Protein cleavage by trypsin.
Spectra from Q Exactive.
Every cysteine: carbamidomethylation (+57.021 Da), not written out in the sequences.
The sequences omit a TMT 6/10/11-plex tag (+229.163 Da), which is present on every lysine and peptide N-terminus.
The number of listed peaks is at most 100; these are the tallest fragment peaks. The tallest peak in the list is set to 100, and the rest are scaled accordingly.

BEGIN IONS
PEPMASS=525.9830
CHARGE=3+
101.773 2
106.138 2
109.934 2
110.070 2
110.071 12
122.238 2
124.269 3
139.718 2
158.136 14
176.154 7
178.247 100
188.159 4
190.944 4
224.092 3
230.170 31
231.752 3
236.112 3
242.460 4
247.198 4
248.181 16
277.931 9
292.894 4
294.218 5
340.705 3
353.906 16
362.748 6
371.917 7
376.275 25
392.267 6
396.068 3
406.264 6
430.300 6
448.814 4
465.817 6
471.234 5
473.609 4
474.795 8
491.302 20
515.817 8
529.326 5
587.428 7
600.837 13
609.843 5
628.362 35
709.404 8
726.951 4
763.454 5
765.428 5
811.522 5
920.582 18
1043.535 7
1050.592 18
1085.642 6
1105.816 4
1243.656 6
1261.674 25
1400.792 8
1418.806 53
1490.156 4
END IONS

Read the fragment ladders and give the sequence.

Precursor m/z = 525.9830, charge = 3+, neutral mass = 1574.927 Da.

y ions read from the C-terminal end; the starting point is water plus a proton (19.018):
y1 376.275: +357.257 = K(+229.16)
y2 491.302: +115.027 = D
y3 628.362: +137.060 = H
y4 765.428: +137.066 = H
From the final y ion to the full peptide (MH+): 810.51 = an unassigned stretch

b ions in order from the N-terminus, measured from a proton (1.007):
b1 587.428: +586.421 = K(+229.16) with the terminal +229.16
b3 811.522: +224.094 = a gap that may be H + S (this step gives no order)
b5 1085.642: +274.120 = a gap consistent with H + H
Gap between the last b ion and the whole peptide (MH+, less water): 472.28 = a gap that may be D + K(+229.16) (this step gives no order)

Combined: K[224.094]HHDK. These steps give only the mass of each gap.

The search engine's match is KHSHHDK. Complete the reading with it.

The gap of 224.094 is HS, calculated 224.091.
The peptide's calculated mass is 1574.925 Da.

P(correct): 99%
Interpreted peaks:
y1 +K	376.275
y2 +D	491.302
y3 +H	628.362
y4 +H	765.428
b1 +K	587.428
b1++	294.218
b2++ +H	362.748
b3 +S	811.522
b3++	406.264
b4++ +H	474.795
b5 +H	1085.642
b6++ +D	600.837
H immonium	110.071
whole tag	230.170